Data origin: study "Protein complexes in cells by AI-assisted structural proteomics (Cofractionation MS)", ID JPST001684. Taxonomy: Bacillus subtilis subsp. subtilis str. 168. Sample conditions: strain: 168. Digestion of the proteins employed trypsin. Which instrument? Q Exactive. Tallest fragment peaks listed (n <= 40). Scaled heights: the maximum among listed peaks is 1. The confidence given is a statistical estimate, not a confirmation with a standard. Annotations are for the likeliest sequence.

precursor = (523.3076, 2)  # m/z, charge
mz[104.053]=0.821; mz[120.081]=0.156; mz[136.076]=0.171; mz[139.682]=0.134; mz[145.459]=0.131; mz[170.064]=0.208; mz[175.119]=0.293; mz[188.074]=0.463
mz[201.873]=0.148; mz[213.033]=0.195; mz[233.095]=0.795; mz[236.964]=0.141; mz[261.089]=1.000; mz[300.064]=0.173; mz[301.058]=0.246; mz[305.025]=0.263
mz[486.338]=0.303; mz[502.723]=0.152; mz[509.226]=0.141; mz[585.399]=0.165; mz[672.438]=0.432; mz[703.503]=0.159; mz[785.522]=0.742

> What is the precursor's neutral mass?
Result 1044.601 Da; calc: (m/z − 1.00728) × 2.

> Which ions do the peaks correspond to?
[(175.119, "y1 +R"), (486.338, "y4 +IVV"), (672.438, "y6 +SV"), (785.522, "y7 +L"), (261.089, "b2 +ME"), (233.095, "a2"), (104.053, "immonium M")]

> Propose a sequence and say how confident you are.
MELSVIVVR, 99%

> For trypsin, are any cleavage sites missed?
No missed sites.

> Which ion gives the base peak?
m/z 261.089 is b2: the first 2 residues (ME), charge 1+.